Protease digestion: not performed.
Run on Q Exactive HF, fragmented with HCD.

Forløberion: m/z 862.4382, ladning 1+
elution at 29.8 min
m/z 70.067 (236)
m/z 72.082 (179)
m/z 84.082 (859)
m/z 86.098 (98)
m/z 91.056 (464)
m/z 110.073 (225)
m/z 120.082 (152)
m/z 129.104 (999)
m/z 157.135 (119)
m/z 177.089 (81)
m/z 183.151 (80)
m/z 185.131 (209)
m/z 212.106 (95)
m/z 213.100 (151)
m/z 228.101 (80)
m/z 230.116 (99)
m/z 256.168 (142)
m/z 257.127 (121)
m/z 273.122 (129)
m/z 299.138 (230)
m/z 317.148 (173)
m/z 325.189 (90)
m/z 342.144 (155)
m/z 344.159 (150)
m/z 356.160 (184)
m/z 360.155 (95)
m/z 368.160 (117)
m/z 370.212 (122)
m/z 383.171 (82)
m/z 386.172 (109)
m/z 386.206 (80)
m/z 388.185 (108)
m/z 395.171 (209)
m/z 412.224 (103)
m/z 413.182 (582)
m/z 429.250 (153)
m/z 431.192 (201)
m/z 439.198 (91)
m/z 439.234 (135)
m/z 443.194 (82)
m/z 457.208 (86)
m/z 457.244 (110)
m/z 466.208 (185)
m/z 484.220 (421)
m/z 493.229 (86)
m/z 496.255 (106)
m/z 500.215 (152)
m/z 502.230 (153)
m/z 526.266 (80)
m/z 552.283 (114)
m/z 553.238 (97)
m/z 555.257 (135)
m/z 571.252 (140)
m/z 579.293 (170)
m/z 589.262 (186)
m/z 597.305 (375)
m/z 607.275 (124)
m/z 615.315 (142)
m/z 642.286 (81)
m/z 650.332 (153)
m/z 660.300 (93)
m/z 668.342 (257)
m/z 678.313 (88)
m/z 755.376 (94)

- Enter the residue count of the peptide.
  Length: 11 residues.

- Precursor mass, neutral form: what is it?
  A neutral mass of 861.431 Da follows from (m/z − 1.00728) × 1.

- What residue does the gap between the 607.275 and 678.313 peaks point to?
  The gap amounts to 71.038; the matching residue is alanine (A) at residue mass 71.037.

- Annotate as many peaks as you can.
  - y(2) +SA, 177.089
- y(6), 493.229
- y(8) +GG, 607.275
- y(9) +A, 678.313
- b(2) +AL, 185.131
- b(3) +A, 256.168
- b(5) +GG, 370.212
- b(6) +S, 457.244
- b(8) +GT, 615.315
- y(3)-H2O, 230.116
- y(5)-H2O, 388.185
- y(8)-H2O, 589.262
- y(9)-H2O, 660.300
- b(6)-H2O, 439.234
- b(7)-H2O, 496.255
- b(8)-H2O, 597.305
- b(9)-H2O, 668.342
- b(10)-H2O, 755.376
- a(2), 157.135
- a(6), 429.250
- internal AGGS, 273.122
- internal SGTA, 317.148
- Imm-L/I, 86.098

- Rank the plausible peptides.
  ALAGGSGTASA - very strong

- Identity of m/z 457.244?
  The annotation at m/z 457.244 is b(6), which stands for the first 6 residues (ALAGGS), charge 1+.